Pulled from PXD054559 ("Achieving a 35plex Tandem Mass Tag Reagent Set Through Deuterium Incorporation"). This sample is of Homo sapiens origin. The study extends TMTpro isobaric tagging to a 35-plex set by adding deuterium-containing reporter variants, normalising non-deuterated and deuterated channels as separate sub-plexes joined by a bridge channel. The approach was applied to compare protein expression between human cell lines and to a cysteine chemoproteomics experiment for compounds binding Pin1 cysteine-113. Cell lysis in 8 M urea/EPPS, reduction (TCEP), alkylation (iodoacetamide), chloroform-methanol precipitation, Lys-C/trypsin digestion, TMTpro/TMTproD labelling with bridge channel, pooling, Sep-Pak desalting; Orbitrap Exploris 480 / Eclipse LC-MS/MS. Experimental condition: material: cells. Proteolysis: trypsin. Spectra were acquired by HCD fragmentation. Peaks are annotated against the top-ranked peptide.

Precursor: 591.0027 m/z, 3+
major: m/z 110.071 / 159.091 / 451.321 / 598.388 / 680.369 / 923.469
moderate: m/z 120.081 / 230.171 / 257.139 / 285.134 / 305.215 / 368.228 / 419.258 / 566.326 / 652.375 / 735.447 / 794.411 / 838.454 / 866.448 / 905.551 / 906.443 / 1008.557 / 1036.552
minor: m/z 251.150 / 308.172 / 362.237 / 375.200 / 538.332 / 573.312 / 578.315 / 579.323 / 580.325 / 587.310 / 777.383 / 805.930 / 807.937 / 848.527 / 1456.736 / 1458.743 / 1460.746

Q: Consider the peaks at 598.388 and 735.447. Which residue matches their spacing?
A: Gap 137.059: histidine (H), residue mass 137.059.

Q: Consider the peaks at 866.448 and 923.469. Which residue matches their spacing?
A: The separation is 57.021, consistent with glycine (G) at residue mass 57.021.

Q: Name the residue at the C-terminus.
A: It is lysine (K).

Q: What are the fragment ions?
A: 451.321 -> y1 +K[TMTpro], 598.388 -> y2 +F, 735.447 -> y3 +H, 368.228 -> y3 2+, 848.527 -> y4 +L, 905.551 -> y5 +G, 362.237 -> b1 +[TMTpro]-G, 419.258 -> b2 +G, 566.326 -> b3 +F, 680.369 -> b4 +N, 866.448 -> b5 +W, 923.469 -> b6 +G, 1036.552 -> b7 +L, 587.310 -> b8 2+ +H, 906.443 -> b6-NH3, 538.332 -> a3, 652.375 -> a4, 838.454 -> a5, 1008.557 -> a7, 251.150 -> LH internal, 257.139 -> HF-CO internal, 285.134 -> HF internal, 308.172 -> GLH internal, 110.071 -> immonium H, 120.081 -> immonium F, 159.091 -> immonium W, 305.215 -> intact tag

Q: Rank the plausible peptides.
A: [TMTpro]-GGFNWGLHFK[TMTpro]
Match confidence: 99%
Lower-ranked matches: -

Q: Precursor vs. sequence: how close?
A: Calculated m/z: 591.0027; error: 0.0 ppm.